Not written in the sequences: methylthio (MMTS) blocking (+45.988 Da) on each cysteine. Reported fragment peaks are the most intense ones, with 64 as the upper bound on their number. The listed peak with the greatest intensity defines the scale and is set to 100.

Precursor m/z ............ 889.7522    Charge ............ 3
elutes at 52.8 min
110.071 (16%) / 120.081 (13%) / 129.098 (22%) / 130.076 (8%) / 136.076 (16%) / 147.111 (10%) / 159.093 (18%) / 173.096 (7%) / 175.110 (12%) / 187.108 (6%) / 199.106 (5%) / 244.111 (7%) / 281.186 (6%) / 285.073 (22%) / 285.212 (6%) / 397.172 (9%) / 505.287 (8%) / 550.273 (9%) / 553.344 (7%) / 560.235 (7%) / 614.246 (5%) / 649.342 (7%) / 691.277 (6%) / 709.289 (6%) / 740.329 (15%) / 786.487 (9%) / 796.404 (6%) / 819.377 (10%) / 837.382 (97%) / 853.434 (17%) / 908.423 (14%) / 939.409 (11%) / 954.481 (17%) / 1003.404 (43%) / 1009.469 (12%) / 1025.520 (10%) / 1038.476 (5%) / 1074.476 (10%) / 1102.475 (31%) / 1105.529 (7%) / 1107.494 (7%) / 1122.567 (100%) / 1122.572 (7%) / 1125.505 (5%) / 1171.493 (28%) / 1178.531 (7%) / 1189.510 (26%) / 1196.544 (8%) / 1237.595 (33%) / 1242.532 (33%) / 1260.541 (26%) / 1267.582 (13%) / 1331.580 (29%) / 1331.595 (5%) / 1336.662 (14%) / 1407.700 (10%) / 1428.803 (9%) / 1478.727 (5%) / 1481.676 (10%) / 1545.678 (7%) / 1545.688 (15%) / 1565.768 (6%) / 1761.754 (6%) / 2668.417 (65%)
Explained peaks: y5 at 550.27, y6 at 649.34, y7 at 796.40, y8 at 853.43, y9 at 954.48, y10 at 1025.52, y11 at 1122.57, y12 at 1237.60, y13 at 1336.66, y14 at 1407.70, y15 at 1478.73, y16 at 1565.77, b8 at 1003.40, b9 at 1102.48, b10 at 1189.51, b11 at 1260.54, b12 at 1331.58, b14 at 1545.68, b8-CH4SO at 939.41, b9-CH4SO at 1038.48, b10-CH4SO at 1125.51, b10-H2O at 1171.49, b11-CH4SO at 1196.54, b11-H2O at 1242.53, b12-CH4SO at 1267.58, b14-CH4SO at 1481.68, a9 at 1074.48, int VS at 187.11, immonium H at 110.07, immonium F at 120.08
ID: HM[Oxidation]RDEGFNVSAAVDPATGFVFGGNR
How sure: confident, 98%
Molecular formula: C115H171N35O37S; Precursor mass error: +1.9 ppm; Share of listed intensity explained: 54%; Residues the ladder does not order: H1-N8, F21-R25

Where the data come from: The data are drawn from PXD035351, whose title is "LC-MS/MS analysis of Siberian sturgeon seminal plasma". The biological material was derived from Acipenser baerii. Conditions of this sample: material: seminal plasma; treatment: LH-RH injection. The proteins underwent trypsin digestion. The measurements were made on Orbitrap Exploris 480.